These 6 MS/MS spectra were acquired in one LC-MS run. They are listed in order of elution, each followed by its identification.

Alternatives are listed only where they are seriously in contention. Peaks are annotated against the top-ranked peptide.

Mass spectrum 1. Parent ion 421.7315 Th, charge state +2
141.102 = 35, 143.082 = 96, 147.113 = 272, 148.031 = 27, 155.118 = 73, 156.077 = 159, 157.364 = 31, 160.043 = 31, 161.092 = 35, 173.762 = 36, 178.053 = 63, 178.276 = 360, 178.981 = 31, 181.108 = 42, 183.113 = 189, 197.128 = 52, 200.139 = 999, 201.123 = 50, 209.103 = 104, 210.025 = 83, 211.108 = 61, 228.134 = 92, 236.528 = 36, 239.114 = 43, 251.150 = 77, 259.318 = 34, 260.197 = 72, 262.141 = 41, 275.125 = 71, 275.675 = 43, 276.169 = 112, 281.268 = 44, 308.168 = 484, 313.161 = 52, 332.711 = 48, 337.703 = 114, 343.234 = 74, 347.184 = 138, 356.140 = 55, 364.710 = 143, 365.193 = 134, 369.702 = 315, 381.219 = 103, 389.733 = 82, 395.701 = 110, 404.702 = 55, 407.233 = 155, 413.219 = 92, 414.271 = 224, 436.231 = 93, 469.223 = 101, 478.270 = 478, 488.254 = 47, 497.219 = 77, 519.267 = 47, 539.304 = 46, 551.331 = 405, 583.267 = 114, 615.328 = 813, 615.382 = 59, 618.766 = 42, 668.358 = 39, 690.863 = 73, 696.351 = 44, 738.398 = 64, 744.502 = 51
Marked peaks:
| m/z | ion |
|---|---|
| 147.11 | y(1) +K |
| 260.20 | y(2) +I |
| 407.23 | y(3) +M[Oxidation] |
| 478.27 | y(4) +A |
| 615.33 | y(5) +H |
| 308.17 | y(5)++ |
| 364.71 | y(6)++ +L |
| 228.13 | b(2) +NL |
| 365.19 | b(3) +H |
| 436.23 | b(4) +A |
| 583.27 | b(5) +M[Oxidation] |
| 696.35 | b(6) +I |
| 343.23 | y(3)-CH4SO |
| 414.27 | y(4)-CH4SO |
| 551.33 | y(5)-CH4SO |
| 276.17 | y(5)-CH4SO++ |
| 332.71 | y(6)-CH4SO++ |
| 211.11 | b(2)-NH3 |
| 347.18 | b(3)-H2O |
| 519.27 | b(5)-CH4SO |
| 200.14 | a(2) |
| 668.36 | a(6) |
| 389.73 | precursor-CH4SO++ |
| 413.22 | precursor-NH3++ |
| 181.11 | int. HA-CO |
| 209.10 | int. HA |
| 251.15 | int. LH |
| 356.14 | int. HAM[Oxidation] |
| 469.22 | int. LHAM[Oxidation] |
Assignment: NLHAM[Oxidation]IK (confident, 99%)
Precursor mass error: +0.5 ppm
Explained intensity: 66%
Neutral mass: 841.448 Da
Peptide ends: one end was not made by the enzyme
Order not shown by the fragments: none

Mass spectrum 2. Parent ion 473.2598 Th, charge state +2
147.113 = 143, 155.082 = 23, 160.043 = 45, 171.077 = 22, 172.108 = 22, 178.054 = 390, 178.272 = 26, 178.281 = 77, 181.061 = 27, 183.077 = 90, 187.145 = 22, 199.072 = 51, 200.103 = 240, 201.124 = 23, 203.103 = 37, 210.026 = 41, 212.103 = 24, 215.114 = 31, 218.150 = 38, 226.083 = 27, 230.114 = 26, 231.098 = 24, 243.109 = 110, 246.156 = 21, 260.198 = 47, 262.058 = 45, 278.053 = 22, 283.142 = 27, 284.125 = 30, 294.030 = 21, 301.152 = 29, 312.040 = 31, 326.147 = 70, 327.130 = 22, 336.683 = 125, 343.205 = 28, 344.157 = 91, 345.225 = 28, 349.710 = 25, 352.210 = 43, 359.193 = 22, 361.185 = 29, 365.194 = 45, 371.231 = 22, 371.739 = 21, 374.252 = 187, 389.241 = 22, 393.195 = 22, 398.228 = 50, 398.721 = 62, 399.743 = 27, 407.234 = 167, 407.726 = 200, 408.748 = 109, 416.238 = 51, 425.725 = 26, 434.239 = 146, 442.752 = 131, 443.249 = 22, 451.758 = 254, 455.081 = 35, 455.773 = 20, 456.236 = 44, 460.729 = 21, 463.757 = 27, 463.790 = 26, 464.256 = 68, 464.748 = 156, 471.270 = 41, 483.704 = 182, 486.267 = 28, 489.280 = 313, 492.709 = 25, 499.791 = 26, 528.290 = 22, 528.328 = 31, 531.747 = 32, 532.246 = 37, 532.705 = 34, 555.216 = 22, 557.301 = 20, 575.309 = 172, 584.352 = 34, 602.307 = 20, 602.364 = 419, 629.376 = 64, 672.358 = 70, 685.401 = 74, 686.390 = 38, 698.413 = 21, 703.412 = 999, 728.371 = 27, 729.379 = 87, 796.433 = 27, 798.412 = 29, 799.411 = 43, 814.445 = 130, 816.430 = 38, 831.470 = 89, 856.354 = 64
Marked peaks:
| m/z | ion |
|---|---|
| 147.11 | y(1) +K |
| 218.15 | y(2) +A |
| 374.25 | y(3) +R |
| 489.28 | y(4) +D |
| 602.36 | y(5) +I |
| 703.41 | y(6) +T |
| 352.21 | y(6)++ |
| 831.47 | y(7) +Q |
| 416.24 | y(7)++ |
| 243.11 | b(2) +[Carbamyl]-AQ |
| 344.16 | b(3) +T |
| 728.37 | b(6) +IDR |
| 799.41 | b(7) +A |
| 201.12 | y(2)-NH3 |
| 471.27 | y(4)-H2O |
| 584.35 | y(5)-H2O |
| 685.40 | y(6)-H2O |
| 686.39 | y(6)-NH3 |
| 343.21 | y(6)-H2O++ |
| 814.45 | y(7)-NH3 |
| 407.23 | y(7)-H2O++ |
| 407.73 | y(7)-NH3++ |
| 226.08 | b(2)-NH3 |
| 326.15 | b(3)-H2O |
| 327.13 | b(3)-NH3 |
| 215.11 | a(2) |
| 464.26 | precursor-H2O++ |
| 464.75 | precursor-NH3++ |
| 212.10 | int. QT-H2O |
| 230.11 | int. QT |
| 486.27 | int. TIDR |
Assignment: [Carbamyl]-AQTIDRAK (fairly confident, 85%)
Precursor mass error: +1.2 ppm
Explained intensity: 50%
Neutral mass: 944.505 Da
Order not shown by the fragments: none

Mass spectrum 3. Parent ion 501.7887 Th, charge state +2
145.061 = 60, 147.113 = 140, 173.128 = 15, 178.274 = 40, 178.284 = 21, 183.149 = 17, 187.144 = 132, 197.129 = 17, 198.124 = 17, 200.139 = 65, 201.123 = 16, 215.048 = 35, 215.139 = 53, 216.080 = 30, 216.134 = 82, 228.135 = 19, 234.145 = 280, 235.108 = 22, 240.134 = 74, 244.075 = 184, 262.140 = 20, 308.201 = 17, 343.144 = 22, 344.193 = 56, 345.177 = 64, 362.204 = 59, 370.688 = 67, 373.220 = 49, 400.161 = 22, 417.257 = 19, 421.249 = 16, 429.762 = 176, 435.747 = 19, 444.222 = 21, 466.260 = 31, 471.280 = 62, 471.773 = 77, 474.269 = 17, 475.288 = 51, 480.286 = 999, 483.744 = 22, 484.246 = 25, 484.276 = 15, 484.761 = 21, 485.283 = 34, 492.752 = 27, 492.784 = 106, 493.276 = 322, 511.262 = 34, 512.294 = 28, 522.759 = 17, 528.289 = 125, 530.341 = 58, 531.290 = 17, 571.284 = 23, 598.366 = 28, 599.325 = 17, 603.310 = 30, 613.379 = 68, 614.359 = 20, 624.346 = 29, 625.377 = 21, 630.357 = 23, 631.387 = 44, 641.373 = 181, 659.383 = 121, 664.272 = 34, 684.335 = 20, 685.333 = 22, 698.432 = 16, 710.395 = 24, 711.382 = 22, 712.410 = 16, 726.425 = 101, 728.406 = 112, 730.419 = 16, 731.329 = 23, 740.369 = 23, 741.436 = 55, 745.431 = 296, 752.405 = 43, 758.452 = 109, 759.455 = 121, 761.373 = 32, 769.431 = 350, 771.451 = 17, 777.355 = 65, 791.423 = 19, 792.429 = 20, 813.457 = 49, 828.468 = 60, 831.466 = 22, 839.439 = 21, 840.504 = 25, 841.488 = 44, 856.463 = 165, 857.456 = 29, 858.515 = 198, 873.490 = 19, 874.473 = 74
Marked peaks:
| m/z | ion |
|---|---|
| 147.11 | y(1) +K |
| 234.15 | y(2) +S |
| 362.20 | y(3) +Q |
| 475.29 | y(4) +I |
| 631.39 | y(5) +R |
| 745.43 | y(6) +N |
| 373.22 | y(6)++ |
| 858.52 | y(7) +L |
| 429.76 | y(7)++ |
| 145.06 | b(1) +[Carbamyl]-T |
| 528.29 | b(4) +LNR |
| 641.37 | b(5) +I |
| 769.43 | b(6) +Q |
| 856.46 | b(7) +S |
| 216.13 | y(2)-H2O |
| 345.18 | y(3)-NH3 |
| 613.38 | y(5)-H2O |
| 614.36 | y(5)-NH3 |
| 728.41 | y(6)-NH3 |
| 840.50 | y(7)-H2O |
| 841.49 | y(7)-NH3 |
| 421.25 | y(7)-NH3++ |
| 240.13 | b(2)-H2O |
| 511.26 | b(4)-NH3 |
| 624.35 | b(5)-NH3 |
| 752.41 | b(6)-NH3 |
| 839.44 | b(7)-NH3 |
| 344.19 | a(3) |
| 741.44 | a(6) |
| 828.47 | a(7) |
| 492.78 | precursor-H2O++ |
| 493.28 | precursor-NH3++ |
| 200.14 | int. LN-CO |
| 228.14 | int. LN |
| 485.28 | int. RIQS |
| 512.29 | int. NRIQ |
Assignment: [Carbamyl]-TLNRIQSK (fairly confident, 90%)
Precursor mass error: +1.1 ppm
Explained intensity: 51%
Neutral mass: 1001.563 Da
Order not shown by the fragments: none

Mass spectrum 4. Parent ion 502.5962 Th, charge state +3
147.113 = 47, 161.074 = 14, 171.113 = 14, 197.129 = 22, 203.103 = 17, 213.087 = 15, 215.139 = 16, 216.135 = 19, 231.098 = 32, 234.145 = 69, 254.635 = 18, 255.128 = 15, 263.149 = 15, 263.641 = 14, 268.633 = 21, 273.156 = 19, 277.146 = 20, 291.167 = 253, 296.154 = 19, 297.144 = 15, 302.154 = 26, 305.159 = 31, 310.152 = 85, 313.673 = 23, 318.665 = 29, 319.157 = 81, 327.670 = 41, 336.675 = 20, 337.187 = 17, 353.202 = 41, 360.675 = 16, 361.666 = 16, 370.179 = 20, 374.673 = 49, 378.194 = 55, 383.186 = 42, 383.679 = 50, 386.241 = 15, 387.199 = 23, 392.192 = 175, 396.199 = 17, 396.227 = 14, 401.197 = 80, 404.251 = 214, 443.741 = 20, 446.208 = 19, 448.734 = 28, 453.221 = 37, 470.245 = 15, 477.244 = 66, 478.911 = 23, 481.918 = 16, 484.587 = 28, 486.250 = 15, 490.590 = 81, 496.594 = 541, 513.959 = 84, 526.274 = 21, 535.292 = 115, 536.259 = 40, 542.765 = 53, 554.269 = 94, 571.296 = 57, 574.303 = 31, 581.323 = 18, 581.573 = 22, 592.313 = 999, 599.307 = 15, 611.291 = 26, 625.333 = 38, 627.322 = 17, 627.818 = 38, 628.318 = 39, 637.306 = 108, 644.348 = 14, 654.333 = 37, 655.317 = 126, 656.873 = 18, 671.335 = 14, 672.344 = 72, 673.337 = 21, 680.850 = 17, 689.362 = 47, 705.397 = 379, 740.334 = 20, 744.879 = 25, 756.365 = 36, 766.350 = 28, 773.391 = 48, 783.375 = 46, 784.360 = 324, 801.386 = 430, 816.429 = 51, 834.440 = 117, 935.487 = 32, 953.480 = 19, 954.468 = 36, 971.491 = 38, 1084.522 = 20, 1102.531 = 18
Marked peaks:
| m/z | ion |
|---|---|
| 147.11 | y(1) +K |
| 234.15 | y(2) +S |
| 291.17 | y(3) +G |
| 404.25 | y(4) +I |
| 535.29 | y(5) +M |
| 592.31 | y(6) +G |
| 705.40 | y(7) +I |
| 353.20 | y(7)++ |
| 834.44 | y(8) +E |
| 935.49 | y(9) +T |
| 625.33 | y(12)++ +RGT |
| 689.36 | y(13)++ +Q |
| 470.25 | b(4) |
| 571.30 | b(5) +T |
| 672.34 | b(6) +T |
| 336.68 | b(6)++ |
| 801.39 | b(7) +E |
| 401.20 | b(7)++ |
| 971.49 | b(9) +IG |
| 486.25 | b(9)++ |
| 1102.53 | b(10) +M |
| 216.14 | y(2)-H2O |
| 273.16 | y(3)-H2O |
| 386.24 | y(4)-H2O |
| 574.30 | y(6)-H2O |
| 816.43 | y(8)-H2O |
| 680.85 | y(13)-NH3++ |
| 396.20 | b(3)-NH3 |
| 453.22 | b(4)-NH3 |
| 554.27 | b(5)-NH3 |
| 277.15 | b(5)-H2O++ |
| 654.33 | b(6)-H2O |
| 655.32 | b(6)-NH3 |
| 327.67 | b(6)-H2O++ |
| 783.38 | b(7)-H2O |
| 784.36 | b(7)-NH3 |
| 392.19 | b(7)-H2O++ |
| 448.73 | b(8)-H2O++ |
| 953.48 | b(9)-H2O |
| 954.47 | b(9)-NH3 |
| 477.24 | b(9)-H2O++ |
| 1084.52 | b(10)-H2O |
| 542.77 | b(10)-H2O++ |
| 599.31 | b(11)-H2O++ |
| 627.82 | b(12)-H2O++ |
| 671.34 | b(13)-H2O++ |
| 644.35 | a(6) |
| 773.39 | a(7) |
| 496.59 | precursor-H2O+++ |
| 171.11 | int. IG |
| 203.10 | int. TT |
| 213.09 | int. TE-H2O |
| 231.10 | int. TE |
| 302.15 | int. IGM |
| 628.32 | b(12)-H2O++ iso1 |
Assignment: QQRGTTEIGMIGSK (confident, 99%)
Precursor mass error: -0.0 ppm
Explained intensity: 79%
Protein match: Pleckstrin homology domain-containing family A member 5 (PLEKHA5, Q9HAU0)
Neutral mass: 1504.767 Da
Order not shown by the fragments: R3-G4

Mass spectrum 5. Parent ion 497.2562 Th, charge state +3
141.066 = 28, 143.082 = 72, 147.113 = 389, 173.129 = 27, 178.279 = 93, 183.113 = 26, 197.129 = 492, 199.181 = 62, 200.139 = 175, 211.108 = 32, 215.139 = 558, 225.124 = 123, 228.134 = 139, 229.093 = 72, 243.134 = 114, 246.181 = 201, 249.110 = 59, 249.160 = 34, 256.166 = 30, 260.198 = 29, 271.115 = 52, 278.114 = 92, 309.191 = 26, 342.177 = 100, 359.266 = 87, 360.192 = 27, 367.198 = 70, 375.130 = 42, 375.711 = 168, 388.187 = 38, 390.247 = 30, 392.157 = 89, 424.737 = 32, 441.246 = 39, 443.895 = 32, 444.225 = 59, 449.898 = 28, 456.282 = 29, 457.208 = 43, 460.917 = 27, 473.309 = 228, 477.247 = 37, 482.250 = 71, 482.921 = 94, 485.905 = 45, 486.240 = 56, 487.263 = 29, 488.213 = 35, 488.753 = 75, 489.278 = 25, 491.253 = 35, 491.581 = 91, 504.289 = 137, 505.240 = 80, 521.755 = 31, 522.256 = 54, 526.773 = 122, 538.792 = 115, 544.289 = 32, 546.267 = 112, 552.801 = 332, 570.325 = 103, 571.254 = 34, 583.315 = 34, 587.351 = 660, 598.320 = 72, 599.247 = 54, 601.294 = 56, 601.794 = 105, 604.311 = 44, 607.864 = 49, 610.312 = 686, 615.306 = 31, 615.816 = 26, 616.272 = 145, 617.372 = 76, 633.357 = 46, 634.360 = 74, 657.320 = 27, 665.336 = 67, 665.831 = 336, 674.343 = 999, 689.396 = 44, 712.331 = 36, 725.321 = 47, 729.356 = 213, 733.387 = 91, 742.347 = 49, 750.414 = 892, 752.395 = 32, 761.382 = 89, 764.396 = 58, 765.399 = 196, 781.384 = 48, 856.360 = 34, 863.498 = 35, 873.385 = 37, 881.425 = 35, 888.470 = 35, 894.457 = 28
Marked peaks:
| m/z | ion |
|---|---|
| 147.11 | y(1) +K |
| 390.25 | y(3) +SR |
| 504.29 | y(4) +N |
| 617.37 | y(5) +L |
| 309.19 | y(5)++ |
| 552.80 | y(9)++ |
| 610.31 | y(10)++ +D |
| 674.34 | y(11)++ +Q |
| 449.90 | y(11)+++ |
| 143.08 | b(1) +[Carbamyl]-V |
| 457.21 | b(4) +QDA |
| 742.35 | b(6) +RE |
| 873.39 | b(7) +M |
| 487.26 | y(4)-NH3 |
| 544.29 | y(9)-NH3++ |
| 665.34 | y(11)-H2O++ |
| 665.83 | y(11)-NH3++ |
| 725.32 | b(6)-NH3 |
| 856.36 | b(7)-NH3 |
| 491.25 | precursor-H2O+++ |
| 491.58 | precursor-NH3+++ |
Assignment: [Carbamyl]-VQDAREMLNSRK (fairly confident, 90%)
Precursor mass error: +0.0 ppm
Explained intensity: 31%
Neutral mass: 1488.747 Da
Order not shown by the fragments: R5-E6, S10-R11

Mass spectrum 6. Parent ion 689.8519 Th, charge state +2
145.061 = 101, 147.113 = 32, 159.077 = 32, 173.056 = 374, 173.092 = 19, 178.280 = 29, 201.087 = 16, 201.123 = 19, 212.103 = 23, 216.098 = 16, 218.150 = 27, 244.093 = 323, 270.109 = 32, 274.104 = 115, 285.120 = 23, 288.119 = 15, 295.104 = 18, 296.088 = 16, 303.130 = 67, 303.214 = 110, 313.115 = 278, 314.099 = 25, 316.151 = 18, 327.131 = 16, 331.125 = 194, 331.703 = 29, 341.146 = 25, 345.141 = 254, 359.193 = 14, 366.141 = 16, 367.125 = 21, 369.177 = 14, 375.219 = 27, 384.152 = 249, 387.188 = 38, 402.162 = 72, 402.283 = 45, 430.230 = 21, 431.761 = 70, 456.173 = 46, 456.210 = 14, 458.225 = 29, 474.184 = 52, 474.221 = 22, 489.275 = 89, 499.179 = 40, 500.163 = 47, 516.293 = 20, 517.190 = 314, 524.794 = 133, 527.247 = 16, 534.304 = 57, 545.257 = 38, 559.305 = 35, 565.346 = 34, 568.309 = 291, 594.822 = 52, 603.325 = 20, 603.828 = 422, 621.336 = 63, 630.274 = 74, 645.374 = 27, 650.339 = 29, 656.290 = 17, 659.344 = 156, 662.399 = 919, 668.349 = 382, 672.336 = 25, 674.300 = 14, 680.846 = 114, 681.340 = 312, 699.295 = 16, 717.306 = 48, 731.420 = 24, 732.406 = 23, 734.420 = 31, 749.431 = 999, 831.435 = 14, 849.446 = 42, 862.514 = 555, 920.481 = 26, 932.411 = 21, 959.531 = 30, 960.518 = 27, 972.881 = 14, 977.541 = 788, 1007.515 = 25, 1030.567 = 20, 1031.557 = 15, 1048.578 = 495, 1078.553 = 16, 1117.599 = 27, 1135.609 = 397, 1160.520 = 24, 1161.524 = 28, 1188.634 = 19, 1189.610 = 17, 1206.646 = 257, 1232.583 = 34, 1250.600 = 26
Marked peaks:
| m/z | ion |
|---|---|
| 147.11 | y(1) +K |
| 303.21 | y(2) +R |
| 402.28 | y(3) +V |
| 565.35 | y(4) +Y |
| 662.40 | y(5) +P |
| 749.43 | y(6) +S |
| 375.22 | y(6)++ |
| 862.51 | y(7) +L |
| 431.76 | y(7)++ |
| 977.54 | y(8) +D |
| 489.28 | y(8)++ |
| 1048.58 | y(9) +A |
| 524.79 | y(9)++ |
| 1135.61 | y(10) +S |
| 568.31 | y(10)++ |
| 1206.65 | y(11) +A |
| 603.83 | y(11)++ |
| 173.06 | b(1) +[Carbamyl]-E |
| 244.09 | b(2) +A |
| 331.13 | b(3) +S |
| 402.16 | b(4) +A |
| 517.19 | b(5) +D |
| 630.27 | b(6) +L |
| 717.31 | b(7) +S |
| 1232.58 | b(11) |
| 645.37 | y(5)-NH3 |
| 731.42 | y(6)-H2O |
| 732.41 | y(6)-NH3 |
| 959.53 | y(8)-H2O |
| 960.52 | y(8)-NH3 |
| 1030.57 | y(9)-H2O |
| 1031.56 | y(9)-NH3 |
| 1117.60 | y(10)-H2O |
| 559.31 | y(10)-H2O++ |
| 1188.63 | y(11)-H2O |
| 594.82 | y(11)-H2O++ |
| 313.12 | b(3)-H2O |
| 384.15 | b(4)-H2O |
| 499.18 | b(5)-H2O |
| 699.30 | b(7)-H2O |
| 145.06 | a(1) |
| 216.10 | a(2) |
| 303.13 | a(3) |
| 680.85 | precursor-H2O++ |
| 681.34 | precursor-NH3++ |
| 159.08 | int. AS |
| 201.12 | int. LS |
| 274.10 | int. SAD |
| 316.15 | int. DLS |
| 345.14 | int. ASAD |
| 387.19 | int. SADL |
| 516.29 | int. PYVR |
Assignment: [Carbamyl]-EASADLSPYVRK (fairly confident, 90%)
Precursor mass error: +0.3 ppm
Explained intensity: 84%
Neutral mass: 1377.689 Da
Order not shown by the fragments: none

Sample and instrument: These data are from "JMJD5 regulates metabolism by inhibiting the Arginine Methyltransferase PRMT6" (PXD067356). The study's record names Homo sapiens and Mus musculus. Proteolysis was carried out with trypsin. Acquisition details: instrument Orbitrap Fusion Lumos, fragmentation HCD.